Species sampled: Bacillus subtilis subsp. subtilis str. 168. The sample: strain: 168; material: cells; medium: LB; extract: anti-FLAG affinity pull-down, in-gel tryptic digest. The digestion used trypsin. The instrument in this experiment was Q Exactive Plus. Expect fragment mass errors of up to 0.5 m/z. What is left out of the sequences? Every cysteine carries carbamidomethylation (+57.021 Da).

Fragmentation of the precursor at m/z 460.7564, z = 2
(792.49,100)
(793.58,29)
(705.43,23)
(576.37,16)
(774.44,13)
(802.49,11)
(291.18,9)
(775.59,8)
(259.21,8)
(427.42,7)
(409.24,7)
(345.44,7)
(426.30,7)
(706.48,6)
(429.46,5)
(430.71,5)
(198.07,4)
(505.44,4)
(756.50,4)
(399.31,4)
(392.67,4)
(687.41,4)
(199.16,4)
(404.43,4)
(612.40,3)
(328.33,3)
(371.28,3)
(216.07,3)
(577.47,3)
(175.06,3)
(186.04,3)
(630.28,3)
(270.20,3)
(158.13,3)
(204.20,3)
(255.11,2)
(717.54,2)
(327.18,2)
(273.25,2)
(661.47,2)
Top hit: KSEATLSGK, 99%
Mods: none
Formula: C38H69N11O15
Bonds covered: 8 of 8
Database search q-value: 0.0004
Protein's organism: Bacillus subtilis
Peak labels: 204.20 y2, 216.07 b2, 259.21 b5++, 273.25 y3-H2O, 291.18 y3, 327.18 b3-H2O, 328.33 b3-NH3, 399.31 b4-NH3, 404.43 y4, 505.44 y5, 576.37 y6, 577.47 y6 iso1, 612.40 b6-H2O, 630.28 b6, 687.41 y7-H2O, 705.43 y7, 706.48 y7 iso1, 717.54 b7, 756.50 b8-H2O, 774.44 b8, 775.59 b8 iso1, 792.49 y8, 793.58 y8 iso1